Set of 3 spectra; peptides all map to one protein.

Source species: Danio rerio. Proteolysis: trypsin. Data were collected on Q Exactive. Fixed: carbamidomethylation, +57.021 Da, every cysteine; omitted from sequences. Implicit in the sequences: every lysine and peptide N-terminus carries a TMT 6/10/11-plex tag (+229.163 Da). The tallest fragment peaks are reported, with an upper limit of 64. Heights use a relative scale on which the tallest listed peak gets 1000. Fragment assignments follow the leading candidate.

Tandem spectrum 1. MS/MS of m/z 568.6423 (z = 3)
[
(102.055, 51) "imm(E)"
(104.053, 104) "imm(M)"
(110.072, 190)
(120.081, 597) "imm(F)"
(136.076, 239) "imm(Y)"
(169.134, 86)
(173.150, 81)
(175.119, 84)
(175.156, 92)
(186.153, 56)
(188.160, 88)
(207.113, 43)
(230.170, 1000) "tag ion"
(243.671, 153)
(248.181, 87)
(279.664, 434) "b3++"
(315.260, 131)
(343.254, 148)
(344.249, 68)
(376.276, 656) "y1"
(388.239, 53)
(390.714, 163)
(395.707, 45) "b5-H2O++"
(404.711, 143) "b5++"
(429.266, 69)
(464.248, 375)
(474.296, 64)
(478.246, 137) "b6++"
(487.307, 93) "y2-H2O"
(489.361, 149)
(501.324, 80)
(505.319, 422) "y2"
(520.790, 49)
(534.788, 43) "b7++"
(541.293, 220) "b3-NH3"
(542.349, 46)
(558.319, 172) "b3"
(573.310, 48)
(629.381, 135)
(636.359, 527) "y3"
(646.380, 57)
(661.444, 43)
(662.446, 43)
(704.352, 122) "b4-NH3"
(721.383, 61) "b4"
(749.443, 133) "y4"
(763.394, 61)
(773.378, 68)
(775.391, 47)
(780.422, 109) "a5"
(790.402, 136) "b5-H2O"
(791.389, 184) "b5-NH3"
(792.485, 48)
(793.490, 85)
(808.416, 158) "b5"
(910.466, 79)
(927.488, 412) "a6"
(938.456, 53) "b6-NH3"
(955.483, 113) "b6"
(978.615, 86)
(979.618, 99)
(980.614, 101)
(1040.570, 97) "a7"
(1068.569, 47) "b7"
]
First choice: RGDYSFLMEK
Confidence: 99%
Alternatives: none in contention

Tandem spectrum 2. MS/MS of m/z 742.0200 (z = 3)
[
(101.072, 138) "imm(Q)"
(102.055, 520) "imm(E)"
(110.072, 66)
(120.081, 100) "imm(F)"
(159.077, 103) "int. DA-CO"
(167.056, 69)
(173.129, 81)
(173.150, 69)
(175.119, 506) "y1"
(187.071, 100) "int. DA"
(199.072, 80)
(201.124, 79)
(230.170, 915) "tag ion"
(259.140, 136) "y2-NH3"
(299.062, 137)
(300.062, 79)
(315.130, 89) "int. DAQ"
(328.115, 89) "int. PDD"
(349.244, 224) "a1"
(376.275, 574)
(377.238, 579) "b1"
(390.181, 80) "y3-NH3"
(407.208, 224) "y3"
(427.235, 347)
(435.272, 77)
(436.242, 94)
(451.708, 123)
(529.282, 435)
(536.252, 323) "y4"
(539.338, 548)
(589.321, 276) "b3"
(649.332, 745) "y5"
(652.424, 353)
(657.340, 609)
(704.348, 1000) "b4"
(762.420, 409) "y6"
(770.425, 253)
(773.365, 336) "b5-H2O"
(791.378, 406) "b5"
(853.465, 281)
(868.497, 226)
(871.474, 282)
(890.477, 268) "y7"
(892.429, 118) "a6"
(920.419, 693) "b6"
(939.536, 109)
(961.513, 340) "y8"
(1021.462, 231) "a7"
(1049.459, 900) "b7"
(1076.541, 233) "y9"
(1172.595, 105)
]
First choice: FPDDSEEVDAQLLEMTR
Confidence: 99%
Alternatives: none in contention

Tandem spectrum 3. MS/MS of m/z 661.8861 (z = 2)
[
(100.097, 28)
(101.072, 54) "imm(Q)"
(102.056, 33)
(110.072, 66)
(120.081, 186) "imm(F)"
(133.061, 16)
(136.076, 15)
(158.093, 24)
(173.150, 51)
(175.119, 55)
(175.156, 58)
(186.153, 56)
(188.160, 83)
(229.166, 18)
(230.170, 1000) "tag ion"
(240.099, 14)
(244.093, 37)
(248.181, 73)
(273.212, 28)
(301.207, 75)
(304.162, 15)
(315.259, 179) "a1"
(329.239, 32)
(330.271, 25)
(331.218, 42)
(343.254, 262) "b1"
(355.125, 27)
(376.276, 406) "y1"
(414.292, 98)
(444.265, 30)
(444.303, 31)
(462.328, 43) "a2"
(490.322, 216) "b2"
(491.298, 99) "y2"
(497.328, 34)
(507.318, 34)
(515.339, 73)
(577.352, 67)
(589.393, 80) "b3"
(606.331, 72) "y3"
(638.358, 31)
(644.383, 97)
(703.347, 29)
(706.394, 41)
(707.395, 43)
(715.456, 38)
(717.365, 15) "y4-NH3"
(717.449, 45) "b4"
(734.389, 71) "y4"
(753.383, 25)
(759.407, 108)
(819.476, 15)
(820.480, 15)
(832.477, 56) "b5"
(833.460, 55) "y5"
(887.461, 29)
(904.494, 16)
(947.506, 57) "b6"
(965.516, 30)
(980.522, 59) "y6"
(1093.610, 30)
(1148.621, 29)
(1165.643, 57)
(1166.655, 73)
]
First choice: LFVQDDK
Confidence: 99%
Alternatives: none in contention
Likely co-fragmented peptide: ALTEDQQFIESNK/3 at m/z 661.02, with b2 414.292, b3 515.339, y3 577.352, b4 644.383, y4 706.394, b5 759.407, y5 819.476

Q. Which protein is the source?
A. Dipeptidyl peptidase 3 (dpp3, Q6DI20).

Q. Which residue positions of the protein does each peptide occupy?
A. RGDYSFLMEK (248-257), LFVQDDK (460-466), FPDDSEEVDAQLLEMTR (704-720).

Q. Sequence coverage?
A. 34 of the 727 residues, or 5%.